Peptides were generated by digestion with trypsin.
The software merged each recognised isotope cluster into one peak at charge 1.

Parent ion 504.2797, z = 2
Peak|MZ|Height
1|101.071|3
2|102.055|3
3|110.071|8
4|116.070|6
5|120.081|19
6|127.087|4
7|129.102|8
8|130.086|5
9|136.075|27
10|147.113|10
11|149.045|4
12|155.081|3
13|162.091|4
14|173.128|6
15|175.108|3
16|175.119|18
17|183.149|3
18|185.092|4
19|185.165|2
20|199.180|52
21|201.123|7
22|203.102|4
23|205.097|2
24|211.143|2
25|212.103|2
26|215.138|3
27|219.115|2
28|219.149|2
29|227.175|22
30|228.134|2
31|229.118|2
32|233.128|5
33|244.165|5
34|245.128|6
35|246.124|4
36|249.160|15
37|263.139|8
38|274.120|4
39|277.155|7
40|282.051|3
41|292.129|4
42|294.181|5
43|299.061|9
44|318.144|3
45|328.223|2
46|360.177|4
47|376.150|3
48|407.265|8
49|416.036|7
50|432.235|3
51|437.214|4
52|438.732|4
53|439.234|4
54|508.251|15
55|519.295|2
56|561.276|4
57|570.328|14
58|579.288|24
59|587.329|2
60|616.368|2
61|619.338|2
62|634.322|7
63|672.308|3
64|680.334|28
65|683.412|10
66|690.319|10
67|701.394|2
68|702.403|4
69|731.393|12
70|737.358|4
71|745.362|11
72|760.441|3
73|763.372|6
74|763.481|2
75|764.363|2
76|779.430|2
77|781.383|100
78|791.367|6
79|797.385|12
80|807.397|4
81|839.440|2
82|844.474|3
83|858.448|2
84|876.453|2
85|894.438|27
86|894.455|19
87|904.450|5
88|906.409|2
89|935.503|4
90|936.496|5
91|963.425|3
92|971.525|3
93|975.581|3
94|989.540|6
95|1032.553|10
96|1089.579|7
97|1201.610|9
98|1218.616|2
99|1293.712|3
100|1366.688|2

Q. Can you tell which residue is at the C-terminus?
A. R, that is, arginine.

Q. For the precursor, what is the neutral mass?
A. Mass (neutral) 1006.545 Da, computed as (m/z − 1.00728) × 2.

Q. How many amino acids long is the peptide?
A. Residues: 9.

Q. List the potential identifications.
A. LLTTAAFDR
Probability: 0.99

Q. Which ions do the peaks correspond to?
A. 120.081: imm F; 175.108: int TT-CO; 175.119: y1; 185.092: int TT-H2O; 199.180: a2; 203.102: int TT; 215.138: int LT; 227.175: b2; 328.223: b3; 437.214: y3; 438.732: y8-H2O++; 439.234: y8-H2O++ isotope; 508.251: y4; 561.276: y5-H2O; 579.288: y5; 680.334: y6; 763.372: y7-H2O; 764.363: y7-NH3; 781.383: y7; 876.453: y8-H2O

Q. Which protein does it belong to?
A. Actin-related protein 5 isoform X1 (LOC104234004, A0A1U7XFR8, Nicotiana sylvestris), residues 499 to 507; the same sequence is also encoded elsewhere (other genes: 1).

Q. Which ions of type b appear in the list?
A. b2 and b3.

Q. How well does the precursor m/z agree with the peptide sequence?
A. A theoretical m/z of 504.2796 puts the error at +0.1 ppm.

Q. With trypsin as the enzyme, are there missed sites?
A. No missed sites.